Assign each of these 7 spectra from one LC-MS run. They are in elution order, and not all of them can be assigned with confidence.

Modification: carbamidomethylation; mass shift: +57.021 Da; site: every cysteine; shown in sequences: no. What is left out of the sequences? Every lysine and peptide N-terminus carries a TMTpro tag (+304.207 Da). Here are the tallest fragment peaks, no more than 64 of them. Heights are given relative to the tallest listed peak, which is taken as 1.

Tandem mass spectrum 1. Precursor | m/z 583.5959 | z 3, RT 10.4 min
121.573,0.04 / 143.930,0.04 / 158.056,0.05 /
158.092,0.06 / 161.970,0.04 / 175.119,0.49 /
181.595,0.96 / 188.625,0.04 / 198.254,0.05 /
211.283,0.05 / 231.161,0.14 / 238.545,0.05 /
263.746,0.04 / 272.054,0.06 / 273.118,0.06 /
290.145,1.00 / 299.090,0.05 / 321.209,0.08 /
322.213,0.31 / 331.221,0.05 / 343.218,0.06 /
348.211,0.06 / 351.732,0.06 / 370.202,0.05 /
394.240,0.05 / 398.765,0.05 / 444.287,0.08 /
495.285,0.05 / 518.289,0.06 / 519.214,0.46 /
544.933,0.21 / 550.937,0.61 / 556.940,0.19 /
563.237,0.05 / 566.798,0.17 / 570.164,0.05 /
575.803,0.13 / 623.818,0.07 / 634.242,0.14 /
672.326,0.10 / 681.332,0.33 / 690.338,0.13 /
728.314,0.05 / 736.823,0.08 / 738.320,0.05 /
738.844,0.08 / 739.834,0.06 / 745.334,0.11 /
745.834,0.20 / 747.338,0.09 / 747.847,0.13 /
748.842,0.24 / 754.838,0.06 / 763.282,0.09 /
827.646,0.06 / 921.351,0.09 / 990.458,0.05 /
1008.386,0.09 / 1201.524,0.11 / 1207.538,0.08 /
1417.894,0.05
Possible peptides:
* RLS(+79.97)SGTEDGGDDR [95%]
Molecular formula: C59[13C]7H111N20[15N]2O31P | Measured neutral mass: 1747.766 Da
Fragment matches: y2 290.145, precursor-H3PO4³⁺ 550.937, y1 175.119, y5 519.214, b11-H3PO4²⁺ 681.332, b3-H3PO4²⁺ 322.213, b8-H3PO4²⁺ 566.798, b1²⁺ 231.161, y6 634.242, y10 1008.386, y7 763.282, y9 921.351, b12-H3PO4²⁺ 738.844, b10-H3PO4²⁺ 623.818, y1-NH3 158.092, y2-NH3 273.118, b5-H3PO4²⁺ 394.240

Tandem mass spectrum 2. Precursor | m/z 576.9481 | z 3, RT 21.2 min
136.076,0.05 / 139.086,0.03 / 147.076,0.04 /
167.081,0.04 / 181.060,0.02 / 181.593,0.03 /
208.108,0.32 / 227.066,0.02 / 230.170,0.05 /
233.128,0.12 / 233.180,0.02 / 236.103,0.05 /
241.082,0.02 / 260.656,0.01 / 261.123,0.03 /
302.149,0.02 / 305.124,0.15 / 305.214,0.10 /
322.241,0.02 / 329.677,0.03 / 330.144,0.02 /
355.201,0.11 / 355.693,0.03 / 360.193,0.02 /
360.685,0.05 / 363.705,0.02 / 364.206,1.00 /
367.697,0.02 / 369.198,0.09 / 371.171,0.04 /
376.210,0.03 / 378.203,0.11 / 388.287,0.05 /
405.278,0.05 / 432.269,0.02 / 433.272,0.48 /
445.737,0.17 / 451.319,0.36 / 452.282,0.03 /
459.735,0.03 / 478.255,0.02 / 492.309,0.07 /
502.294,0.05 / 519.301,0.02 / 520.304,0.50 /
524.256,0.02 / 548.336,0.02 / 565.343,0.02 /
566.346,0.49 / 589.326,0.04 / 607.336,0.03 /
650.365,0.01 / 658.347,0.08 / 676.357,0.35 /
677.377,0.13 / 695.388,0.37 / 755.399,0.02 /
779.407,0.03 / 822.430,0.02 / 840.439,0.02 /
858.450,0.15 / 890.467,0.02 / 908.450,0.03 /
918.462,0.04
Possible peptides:
* QSSS(+79.97)PYEDK [98%]
Molecular formula: C59[13C]14H116N13[15N]4O28P | Measured neutral mass: 1727.822 Da
Fragment matches: b2 520.304, y2 566.346, b1 433.272, y3 695.388, y1 451.319, b4-H3PO4 676.357, y4 858.450, y3-H2O 677.377, internal-PY-CO 233.128, tag ion 305.214, a2 492.309, a1 405.278, imm Y 136.076, b2-H2O 502.294, b3-H2O 589.326, b3 607.336, internal-PY 261.123, y4-H2O 840.439, y5²⁺ 478.255, y2-H2O 548.336

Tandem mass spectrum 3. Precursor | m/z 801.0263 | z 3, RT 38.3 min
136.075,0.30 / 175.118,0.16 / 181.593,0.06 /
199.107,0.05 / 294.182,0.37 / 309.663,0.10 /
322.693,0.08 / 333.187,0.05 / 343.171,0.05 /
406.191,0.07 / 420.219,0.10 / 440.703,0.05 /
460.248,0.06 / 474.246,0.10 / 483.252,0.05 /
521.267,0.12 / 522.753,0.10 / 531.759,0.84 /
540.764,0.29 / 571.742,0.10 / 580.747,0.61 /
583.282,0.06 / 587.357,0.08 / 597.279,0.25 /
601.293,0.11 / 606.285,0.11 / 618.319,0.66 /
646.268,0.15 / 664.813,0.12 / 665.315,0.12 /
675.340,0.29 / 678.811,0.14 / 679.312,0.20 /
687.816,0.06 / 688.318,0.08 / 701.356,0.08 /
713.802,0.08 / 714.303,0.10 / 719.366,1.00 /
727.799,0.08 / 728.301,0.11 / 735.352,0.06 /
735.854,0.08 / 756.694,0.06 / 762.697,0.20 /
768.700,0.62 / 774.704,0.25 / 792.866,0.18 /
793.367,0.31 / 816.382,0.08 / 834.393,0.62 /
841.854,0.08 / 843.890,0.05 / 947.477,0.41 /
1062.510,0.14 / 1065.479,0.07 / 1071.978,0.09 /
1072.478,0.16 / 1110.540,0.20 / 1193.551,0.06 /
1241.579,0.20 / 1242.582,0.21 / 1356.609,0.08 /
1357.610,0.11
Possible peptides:
* RGS(+79.97)GSSEDMYLDTPTSASR [99%]
Molecular formula: C88[13C]7H155N26[15N]2O40PS | Measured neutral mass: 2400.057 Da
Fragment matches: y7 719.366, b8-H3PO4²⁺ 531.759, y6 618.319, y8 834.393, b8²⁺ 580.747, y9 947.477, b3-H3PO4²⁺ 294.182, b12-H3PO4²⁺ iso1 793.367, imm Y 136.075, b9-H3PO4²⁺ 597.279, y11 iso1 1242.582, y10 1110.540, y12²⁺ iso1 679.312, y11 1241.579, b12-H3PO4²⁺ 792.866, y1 175.118, b9²⁺ 646.268, y12²⁺ 678.811, b8-H3PO4 1062.510, y5 521.267, y6-NH3 601.293, b10²⁺ iso1 728.301, y12 iso1 1357.610, y6²⁺ 309.663, b8-H2O²⁺ 571.742, y4 420.219, y9²⁺ 474.246, y7-H2O 701.356, b10²⁺ 727.799, y12 1356.609, b12²⁺ 841.854, y8-H2O 816.382, b3-H3PO4 587.357, b4-H3PO4²⁺ 322.693, b11-H3PO4²⁺ iso1 735.854, b5-H2O²⁺ 406.191, b9-H3PO4 1193.551, b11-H3PO4²⁺ 735.352, internal-TP 199.107, b3²⁺ 343.171, y3 333.187

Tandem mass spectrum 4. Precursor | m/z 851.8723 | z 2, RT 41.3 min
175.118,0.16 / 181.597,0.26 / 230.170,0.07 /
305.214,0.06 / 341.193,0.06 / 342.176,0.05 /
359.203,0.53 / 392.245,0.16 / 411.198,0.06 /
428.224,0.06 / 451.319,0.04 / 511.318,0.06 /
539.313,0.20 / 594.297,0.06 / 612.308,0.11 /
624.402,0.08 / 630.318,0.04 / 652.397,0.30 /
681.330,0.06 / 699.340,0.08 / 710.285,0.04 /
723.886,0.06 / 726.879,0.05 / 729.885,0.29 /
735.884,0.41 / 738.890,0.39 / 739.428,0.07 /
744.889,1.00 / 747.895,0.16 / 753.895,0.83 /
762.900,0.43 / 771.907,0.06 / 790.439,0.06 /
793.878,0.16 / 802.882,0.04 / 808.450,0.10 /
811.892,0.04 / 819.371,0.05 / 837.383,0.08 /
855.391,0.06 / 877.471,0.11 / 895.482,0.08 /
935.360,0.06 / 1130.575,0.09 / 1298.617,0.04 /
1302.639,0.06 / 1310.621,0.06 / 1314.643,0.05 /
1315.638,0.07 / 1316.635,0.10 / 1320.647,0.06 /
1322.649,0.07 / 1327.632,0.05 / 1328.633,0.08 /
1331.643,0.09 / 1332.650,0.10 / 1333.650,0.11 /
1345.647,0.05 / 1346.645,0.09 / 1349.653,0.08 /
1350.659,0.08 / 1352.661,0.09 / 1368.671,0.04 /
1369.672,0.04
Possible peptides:
* SFISS(+79.97)SPSS(+79.97)PSR [85%]
* SFISSS(+79.97)PSS(+79.97)PSR [10%]
The fragments leave the site open.
Molecular formula: C60[13C]7H110N16[15N]2O29P2 | Measured neutral mass: 1701.730 Da
Fragment matches, taking the likeliest candidate: y3 359.203, b3 652.397, b2 539.313, b1 392.245, y1 175.118, y6-H3PO4 612.308, b5-H3PO4 808.450, y7-H3PO4 699.340, b6-H3PO4 895.482, a3 624.402, b4 739.428, y4-H3PO4 428.224, a2 511.318, tag ion 305.214, y3-H2O 341.193, y3-NH3 342.176, y6 710.285, precursor-H3PO4²⁺ 802.882

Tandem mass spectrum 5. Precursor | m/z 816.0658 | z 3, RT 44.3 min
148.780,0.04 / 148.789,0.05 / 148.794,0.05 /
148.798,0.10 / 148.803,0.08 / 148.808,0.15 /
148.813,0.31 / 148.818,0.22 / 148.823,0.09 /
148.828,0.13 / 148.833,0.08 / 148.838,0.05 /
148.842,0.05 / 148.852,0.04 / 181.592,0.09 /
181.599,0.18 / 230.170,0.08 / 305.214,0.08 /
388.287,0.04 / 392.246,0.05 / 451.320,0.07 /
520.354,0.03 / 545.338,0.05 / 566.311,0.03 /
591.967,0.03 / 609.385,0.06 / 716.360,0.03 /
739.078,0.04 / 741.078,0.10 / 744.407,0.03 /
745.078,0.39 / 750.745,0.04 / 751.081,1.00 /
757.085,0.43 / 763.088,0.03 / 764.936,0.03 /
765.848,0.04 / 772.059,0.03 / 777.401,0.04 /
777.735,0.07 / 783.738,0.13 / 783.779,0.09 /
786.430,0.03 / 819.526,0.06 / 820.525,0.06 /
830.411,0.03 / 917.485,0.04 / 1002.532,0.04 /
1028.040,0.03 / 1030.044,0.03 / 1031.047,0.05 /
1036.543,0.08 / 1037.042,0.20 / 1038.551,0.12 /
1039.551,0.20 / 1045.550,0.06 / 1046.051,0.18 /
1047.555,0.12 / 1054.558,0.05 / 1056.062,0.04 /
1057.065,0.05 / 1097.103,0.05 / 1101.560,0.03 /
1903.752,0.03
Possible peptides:
* SSSSS(+79.97)QES(+79.97)LNRPLSAK [40%]
* SSSS(+79.97)SQES(+79.97)LNRPLSAK [25%]
* SSSS(+79.97)S(+79.97)QESLNRPLSAK [10%]
The fragments leave the site open.
Measured neutral mass: 2445.176 Da
Fragment matches, taking the likeliest candidate: tag ion 305.214, y1 451.320, y3 609.385, y5 819.526, b1 392.246, y7²⁺ 545.338, y11-H3PO4²⁺ 764.936, b3 566.311

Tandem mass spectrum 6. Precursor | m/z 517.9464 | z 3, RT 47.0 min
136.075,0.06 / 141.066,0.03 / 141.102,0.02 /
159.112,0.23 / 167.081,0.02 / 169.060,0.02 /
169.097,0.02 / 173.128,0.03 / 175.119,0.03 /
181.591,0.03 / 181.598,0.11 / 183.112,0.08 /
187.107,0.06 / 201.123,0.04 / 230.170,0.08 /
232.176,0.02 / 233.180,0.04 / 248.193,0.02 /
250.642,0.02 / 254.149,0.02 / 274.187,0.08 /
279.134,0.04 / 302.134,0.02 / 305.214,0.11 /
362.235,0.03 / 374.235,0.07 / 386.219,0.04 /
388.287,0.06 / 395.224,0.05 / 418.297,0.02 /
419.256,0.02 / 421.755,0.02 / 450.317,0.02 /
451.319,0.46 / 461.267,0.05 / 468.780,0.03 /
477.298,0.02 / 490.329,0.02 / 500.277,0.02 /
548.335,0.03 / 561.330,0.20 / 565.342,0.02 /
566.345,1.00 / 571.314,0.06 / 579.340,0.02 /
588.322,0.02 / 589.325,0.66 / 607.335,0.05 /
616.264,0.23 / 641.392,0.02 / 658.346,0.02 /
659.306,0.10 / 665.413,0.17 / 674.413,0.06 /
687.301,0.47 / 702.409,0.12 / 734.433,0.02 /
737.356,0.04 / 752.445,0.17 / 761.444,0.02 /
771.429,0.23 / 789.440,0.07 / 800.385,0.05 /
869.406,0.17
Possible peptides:
* S(+79.97)SGALSVDK [75%]
* SS(+79.97)GALSVDK [25%]
The fragments leave the site open.
Measured neutral mass: 1550.817 Da
Fragment matches, taking the likeliest candidate: y2 566.345, b4-H3PO4 589.325, b4 687.301, y1 451.319, b3 616.264, internal-SV-CO 159.112, y3 665.413, y4 752.445, b6-H2O 869.406, b5-H3PO4 702.409, tag ion 305.214, a4 659.306, internal-LS-H2O 183.112, b6-H3PO4 789.440, internal-SV 187.107, b2-H3PO4 461.267, b5 800.385, internal-LS 201.123, y2-H2O 548.335, internal-LS-CO 173.128, y4-H2O 734.433, internal-SVD 302.134, internal-SV-H2O 169.097

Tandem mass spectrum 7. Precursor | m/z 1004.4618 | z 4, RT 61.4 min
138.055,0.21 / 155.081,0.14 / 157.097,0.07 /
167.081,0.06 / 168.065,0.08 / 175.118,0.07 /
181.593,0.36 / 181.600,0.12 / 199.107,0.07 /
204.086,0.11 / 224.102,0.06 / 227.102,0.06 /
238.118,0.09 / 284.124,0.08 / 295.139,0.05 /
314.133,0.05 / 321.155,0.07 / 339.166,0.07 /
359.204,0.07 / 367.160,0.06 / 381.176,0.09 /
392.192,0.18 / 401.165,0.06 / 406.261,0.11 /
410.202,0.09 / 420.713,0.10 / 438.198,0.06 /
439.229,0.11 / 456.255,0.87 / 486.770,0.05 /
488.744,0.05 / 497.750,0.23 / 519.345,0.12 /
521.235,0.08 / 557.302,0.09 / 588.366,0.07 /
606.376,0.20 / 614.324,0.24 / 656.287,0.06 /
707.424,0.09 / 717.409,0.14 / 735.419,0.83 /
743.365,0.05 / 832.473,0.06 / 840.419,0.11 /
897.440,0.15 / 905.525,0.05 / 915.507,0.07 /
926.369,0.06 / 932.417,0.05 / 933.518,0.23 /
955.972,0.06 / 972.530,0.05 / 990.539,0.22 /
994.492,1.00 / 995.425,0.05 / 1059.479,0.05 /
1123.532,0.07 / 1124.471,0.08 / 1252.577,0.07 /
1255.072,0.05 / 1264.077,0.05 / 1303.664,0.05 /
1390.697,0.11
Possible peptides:
* TLSEPTGPSESPGPSAPTGPVS(+79.97)DTEEEPGPEGTPPSR [40%]
* TLSEPTGPSESPGPSAPT(+79.97)GPVSDTEEEPGPEGTPPSR [20%]
* TLSEPTGPSESPGPS(+79.97)APTGPVSDTEEEPGPEGTPPSR [20%]
* TLSEPTGPSESPGPSAPTGPVSDT(+79.97)EEEPGPEGTPPSR [15%]
The fragments leave the site open.
Measured neutral mass: 4013.818 Da
Fragment matches, taking the likeliest candidate: y10 994.492, y4 456.255, b4 735.419, y6 614.324, y10²⁺ 497.750, b6 933.518, b7 990.539, b3 606.376, y9 897.440, b4-H2O 717.409, internal-GP 155.081, b2 519.345, y4-NH3 439.229, y8 840.419, b1 406.261, b11 1390.697, y8²⁺ 420.713, a4 707.424, internal-EPGP 381.176, y5 557.302, internal-PGPSA 410.202, internal-EPG 284.124, y11 1123.532, internal-PT 199.107, y3 359.204, internal-SPGP 339.166, b3-H2O 588.366, y1 175.118, b6-H2O 915.507, y12 1252.577, internal-EP 227.102, b5 832.473, internal-PGPEG 438.198, internal-PSES 401.165, y10-H2O²⁺ 488.744, y7 743.365, b10 1303.664, internal-SEP 314.133, y21-H3PO4²⁺ 1059.479, a6 905.525, b7-H2O 972.530, y26-H3PO4²⁺ 1264.077

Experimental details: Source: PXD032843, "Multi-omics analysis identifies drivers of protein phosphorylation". In terms of species, the sample is from Mus musculus. Recorded for this sample: strain: Collaborative Cross strains (mixed in multiplex); material: heart; treatment: fasted 6 hours; extract: Fe-NTA phosphopeptide enrichment; multiplexed samples: male and female mice of 58 Collaborative Cross strains plus pooled reference. Digestion of the proteins employed trypsin. Fragmented by HCD.